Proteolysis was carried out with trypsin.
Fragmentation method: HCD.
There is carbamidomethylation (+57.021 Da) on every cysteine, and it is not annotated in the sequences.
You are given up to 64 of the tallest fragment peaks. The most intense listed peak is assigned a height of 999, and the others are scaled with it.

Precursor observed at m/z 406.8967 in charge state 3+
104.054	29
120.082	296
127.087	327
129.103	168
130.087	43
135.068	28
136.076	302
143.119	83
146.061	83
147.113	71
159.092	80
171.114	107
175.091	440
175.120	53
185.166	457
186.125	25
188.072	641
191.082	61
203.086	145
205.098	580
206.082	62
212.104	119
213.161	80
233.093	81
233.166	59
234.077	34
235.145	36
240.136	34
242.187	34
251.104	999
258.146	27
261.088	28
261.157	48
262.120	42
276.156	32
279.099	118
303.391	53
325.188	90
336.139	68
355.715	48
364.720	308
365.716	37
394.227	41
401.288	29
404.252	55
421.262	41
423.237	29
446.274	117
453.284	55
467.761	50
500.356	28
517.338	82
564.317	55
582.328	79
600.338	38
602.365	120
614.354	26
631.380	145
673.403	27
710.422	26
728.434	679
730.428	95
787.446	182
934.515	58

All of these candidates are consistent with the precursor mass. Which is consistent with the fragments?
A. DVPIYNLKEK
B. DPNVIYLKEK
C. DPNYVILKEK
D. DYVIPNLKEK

Candidate D. The counts of b and y ions that match are 5 for A, 4 for B, 4 for C and 9 for D.

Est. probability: 99%
Peak labels:
a2: 251.104
y6: 728.434
y6++: 364.720
immonium Y: 136.076
y1-H2O: 129.103
y5: 631.380
b2: 279.099
int IPN: 325.188
y4: 517.338
int PNLKE: 582.328
y1: 147.113
y3: 404.252
int PNLK: 453.284
y6-H2O++: 355.715
y1-NH3: 130.087
y7++: 421.262
y2: 276.156
b2-H2O: 261.088
y2-H2O: 258.146
y6-H2O: 710.422
y5-NH3: 614.354